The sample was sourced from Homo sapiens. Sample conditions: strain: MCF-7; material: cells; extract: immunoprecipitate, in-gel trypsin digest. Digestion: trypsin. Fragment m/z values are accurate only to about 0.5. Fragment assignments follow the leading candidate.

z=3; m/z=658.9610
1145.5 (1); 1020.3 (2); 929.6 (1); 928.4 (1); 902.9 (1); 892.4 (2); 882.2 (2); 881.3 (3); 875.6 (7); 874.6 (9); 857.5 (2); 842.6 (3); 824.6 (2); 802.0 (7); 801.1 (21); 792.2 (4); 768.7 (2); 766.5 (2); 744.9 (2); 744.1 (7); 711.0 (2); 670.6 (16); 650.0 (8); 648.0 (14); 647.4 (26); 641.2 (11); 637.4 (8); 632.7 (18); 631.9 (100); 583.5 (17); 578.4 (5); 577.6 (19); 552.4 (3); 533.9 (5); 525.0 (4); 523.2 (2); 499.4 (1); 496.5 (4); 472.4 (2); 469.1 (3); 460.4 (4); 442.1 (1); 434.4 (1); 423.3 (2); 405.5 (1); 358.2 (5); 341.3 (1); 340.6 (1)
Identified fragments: y12++ 801.1, y9++ 577.6, y13+++ or b9++ 583.5, y10++ 670.6, b10++ 648.0, y13++ 874.6, y11++ 744.1, y8++ 533.9, b3-NH3 358.2, y7-H2O++ 460.4, y8-H2O++ 525.0, y11+++ 496.5, y4 552.4
Peptide matches:
  QVM[Oxidation]NM[Oxidation]WSEQEKETFR (prob. 99%)
Calculated mass: 1973.8611 Da; Error: +0.0 ppm; Intensity explained: 35%; Cleavages seen: 8 of 14; Organism: Homo sapiens; Observed mass: 1973.861 Da; Stretches of unproven order: Q1-V2, E8-E10, E12-R15